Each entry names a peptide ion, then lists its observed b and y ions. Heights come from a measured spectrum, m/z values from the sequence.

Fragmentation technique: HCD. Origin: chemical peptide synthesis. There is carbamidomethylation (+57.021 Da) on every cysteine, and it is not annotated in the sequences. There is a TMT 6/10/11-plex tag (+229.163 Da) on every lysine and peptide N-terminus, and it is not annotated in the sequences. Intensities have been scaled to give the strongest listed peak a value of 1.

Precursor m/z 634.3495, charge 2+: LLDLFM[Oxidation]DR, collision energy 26
175.119 0.37 <y1>
290.146 0.04 <y2>
343.254 0.24 <b1>
456.338 0.11 <b2>
571.365 1.00 <b3>
684.449 0.18 <b4>
697.334 0.73 <y5>
812.361 0.12 <y6>
831.518 0.20 <b5>
925.445 0.24 <y7>
978.553 0.12 <b6>
1093.580 0.41 <b7>

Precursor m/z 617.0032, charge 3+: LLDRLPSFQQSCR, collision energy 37
175.119 0.57 <y1>
335.150 0.11 <y2>
343.254 0.35 <b1>
364.237 0.82 <b4^2+>
420.779 0.08 <b5^2+>
422.182 0.18 <y3>
456.338 0.33 <b2>
469.305 0.03 <b6^2+>
505.230 0.22 <y8^2+>
512.821 0.20 <b7^2+>
550.240 0.26 <y4>
561.772 0.02 <y9^2+>
571.365 0.69 <b3>
586.355 0.29 <b8^2+>
639.822 0.65 <y10^2+>
650.385 0.36 <b9^2+>
678.299 0.30 <y5>
697.336 0.06 <y11^2+>
714.414 0.29 <b10^2+>
753.878 0.24 <y12^2+>
757.930 0.17 <b11^2+>
825.367 0.29 <y6>
912.399 0.37 <y7>
1009.452 1.00 <y8>
1122.536 0.23 <y9>
1171.704 0.02 <b8>
1299.762 0.03 <b9>

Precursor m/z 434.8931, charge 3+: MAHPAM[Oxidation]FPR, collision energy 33
175.119 0.09 <y1>
272.172 0.11 <y2>
285.157 0.15 <b3^2+>
333.683 0.03 <b4^2+>
361.211 0.34 <b1>
367.686 0.18 <y6^2+>
369.202 0.06 <b5^2+>
419.240 0.14 <y3>
432.248 1.00 <b2>
442.720 0.04 <b6^2+>
566.276 0.11 <y4>
569.307 0.49 <b3>
637.313 0.13 <y5>
734.365 0.06 <y6>

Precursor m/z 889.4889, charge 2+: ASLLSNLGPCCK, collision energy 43
301.207 0.51 <b1>
376.276 0.27 <y1>
388.239 1.00 <b2>
501.323 0.71 <b3>
536.306 0.20 <y2>
614.407 0.39 <b4>
696.337 0.08 <y3>
701.440 0.20 <b5>
793.390 0.27 <y4>
815.482 0.24 <b6>
850.411 0.30 <y5>
928.567 0.04 <b7>
963.495 0.07 <y6>
985.588 0.03 <b8>
1077.538 0.02 <y7>
1164.570 0.04 <y8>
1277.654 0.01 <y9>

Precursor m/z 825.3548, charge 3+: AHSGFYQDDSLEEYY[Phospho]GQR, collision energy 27
175.119 0.09 <y1>
291.664 0.05 <b4^2+>
301.207 0.03 <b1>
303.178 0.02 <y2>
360.199 0.21 <y3>
365.198 0.22 <b5^2+>
383.650 0.05 <y5^2+>
438.266 0.09 <b2>
446.729 0.18 <b6^2+>
510.759 0.52 <b7^2+>
512.692 0.06 <y7^2+>
525.298 0.05 <b3>
568.272 0.50 <b8^2+>
582.320 0.07 <b4>
603.229 0.30 <y4>
625.786 0.78 <b9^2+>
669.302 1.00 <b10^2+>
725.844 0.29 <b11^2+>
729.388 0.28 <b5>
766.292 0.50 <y5>
790.365 0.56 <b12^2+>
854.886 0.32 <b13^2+>
892.451 0.24 <b6>
895.335 0.32 <y6>
936.418 0.07 <b14^2+>
1020.510 0.08 <b7>
1024.377 0.62 <y7>
1057.933 0.06 <b15^2+>
1135.537 0.05 <b8>
1224.493 0.20 <y9>
1250.564 0.05 <b9>
1339.520 0.12 <y10>
1454.547 0.19 <y11>
1579.723 0.04 <b12>

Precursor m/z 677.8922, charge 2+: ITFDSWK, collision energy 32
343.254 0.76 <b1>
376.276 0.44 <y1>
444.302 0.29 <b2>
562.355 0.19 <y2>
591.370 0.10 <b3>
649.387 1.00 <y3>
706.397 0.84 <b4>
764.414 0.20 <y4>
793.429 0.15 <b5>
911.482 0.17 <y5>
979.509 0.06 <b6>
1012.530 0.49 <y6>

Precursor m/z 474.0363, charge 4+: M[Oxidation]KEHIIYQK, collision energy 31
252.671 0.01 <y2^2+>
334.193 0.23 <b4^3+>
371.888 0.13 <b5^3+>
376.276 0.21 <y1>
409.583 0.06 <b6^3+>
432.257 0.07 <b3^2+>
463.937 0.02 <b7^3+>
500.786 1.00 <b4^2+>
504.334 0.28 <y2>
557.328 0.38 <b5^2+>
613.870 0.10 <b6^2+>
667.398 0.52 <y3>
695.402 0.02 <b7^2+>
780.482 0.09 <y4>

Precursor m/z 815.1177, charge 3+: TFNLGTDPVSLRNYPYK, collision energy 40
318.700 0.03 <y3^2+>
331.218 0.51 <b1>
376.276 0.56 <y1>
478.286 0.28 <b2>
539.339 0.15 <y2>
591.845 0.03 <y7^2+>
592.329 0.63 <b3>
635.361 0.04 <y8^2+>
636.392 0.79 <y3>
705.413 0.18 <b4>
733.422 1.00 <y10^2+>
762.435 0.13 <b5>
799.455 0.17 <y4>
863.482 0.09 <b6>
913.498 0.13 <y5>
978.509 0.53 <b7>
1269.715 0.03 <y8>
1465.836 0.07 <y10>

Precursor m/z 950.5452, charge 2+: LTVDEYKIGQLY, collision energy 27
343.254 0.16 <b1>
423.224 0.01 <y3>
444.302 0.09 <b2>
543.370 0.09 <b3>
593.329 0.02 <y5>
654.384 0.22 <b7^2+>
658.397 0.33 <b4>
710.926 0.45 <b8^2+>
739.437 0.13 <b9^2+>
787.440 0.13 <b5>
803.466 0.80 <b10^2+>
860.008 1.00 <b11^2+>
1113.651 0.09 <y7>
1242.693 0.29 <y8>
1307.761 0.06 <b7>
1357.720 0.14 <y9>
1420.845 0.03 <b8>
1456.788 0.08 <y10>
1477.867 0.02 <b9>
1557.836 0.20 <y11>
1605.925 0.02 <b10>

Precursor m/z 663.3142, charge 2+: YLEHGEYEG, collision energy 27
205.082 0.02 <y2>
368.145 0.06 <y3>
386.713 0.14 <b4^2+>
393.234 0.02 <b1>
415.224 0.18 <b5^2+>
479.745 1.00 <b6^2+>
506.318 0.04 <b2>
554.209 0.02 <y5>
561.277 0.58 <b7^2+>
625.798 0.75 <b8^2+>
635.360 0.23 <b3>
691.268 0.06 <y6>
772.419 0.23 <b4>
829.441 0.07 <b5>
958.483 0.19 <b6>
1121.547 0.03 <b7>

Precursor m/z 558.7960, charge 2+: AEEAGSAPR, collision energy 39
175.119 0.13 <y1>
272.172 0.04 <y2>
301.207 0.04 <b1>
430.250 0.03 <b2>
487.262 0.01 <y5>
558.299 0.21 <y6>
559.292 1.00 <b3>
630.330 0.02 <b4>
687.342 0.07 <y7>
774.383 0.08 <b6>
816.385 0.04 <y8>
845.420 0.08 <b7>

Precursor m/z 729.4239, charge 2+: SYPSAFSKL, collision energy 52
317.202 1.00 <b1>
480.266 0.23 <b2>
489.360 0.05 <y2>
576.392 0.05 <y3>
577.318 0.02 <b3>
664.350 0.08 <b4>
723.460 0.02 <y4>
735.387 0.03 <b5>

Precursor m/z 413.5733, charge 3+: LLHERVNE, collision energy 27
148.060 0.24 <y1>
262.103 0.05 <y2>
297.202 0.32 <b3^2+>
343.254 0.40 <b1>
361.172 0.01 <y3>
361.724 0.08 <b4^2+>
392.191 0.28 <y6^2+>
439.774 0.29 <b5^2+>
448.733 0.03 <y7^2+>
456.338 1.00 <b2>
489.308 0.11 <b6^2+>
517.273 0.22 <y4>
546.330 0.77 <b7^2+>
593.397 0.03 <b3>
646.315 0.73 <y5>
722.440 0.01 <b4>
783.374 0.10 <y6>
896.458 0.01 <y7>